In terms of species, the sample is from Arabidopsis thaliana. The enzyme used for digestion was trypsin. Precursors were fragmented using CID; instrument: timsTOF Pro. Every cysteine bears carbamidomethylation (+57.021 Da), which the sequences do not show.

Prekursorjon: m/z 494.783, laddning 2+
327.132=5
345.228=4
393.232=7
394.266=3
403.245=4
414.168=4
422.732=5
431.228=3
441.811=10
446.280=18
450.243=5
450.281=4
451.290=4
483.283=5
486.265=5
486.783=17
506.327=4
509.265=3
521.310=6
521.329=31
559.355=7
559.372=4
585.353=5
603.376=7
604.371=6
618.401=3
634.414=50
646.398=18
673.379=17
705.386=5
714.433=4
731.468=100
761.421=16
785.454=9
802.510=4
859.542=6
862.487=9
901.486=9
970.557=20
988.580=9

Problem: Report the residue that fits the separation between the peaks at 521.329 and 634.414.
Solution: The peaks are 113.085 apart, matching leucine or isoleucine (L/I) with residue mass 113.084.

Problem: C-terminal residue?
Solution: K, lysine.

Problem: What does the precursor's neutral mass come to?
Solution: The expression (m/z − 1.00728) × 2 evaluates to 987.551 Da.

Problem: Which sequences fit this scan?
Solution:
  EGAPLAFRK	0.98

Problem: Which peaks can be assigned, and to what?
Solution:
393.232 y7-17(2+)
450.243 b5-18
450.281 y3
486.265 prec-17(2+)
521.329 y4
585.353 internal-PLAFR
634.414 y5
714.433 y6-17
731.468 y6
785.454 y7-17

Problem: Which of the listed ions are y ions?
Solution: y3, y4, y5 and y6.

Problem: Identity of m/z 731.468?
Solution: m/z 731.468 is due to y6, that is, the last 6 residues (PLAFRK), charge 1+.

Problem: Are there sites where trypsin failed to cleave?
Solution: Cleavage did not occur after R8; the total is 1.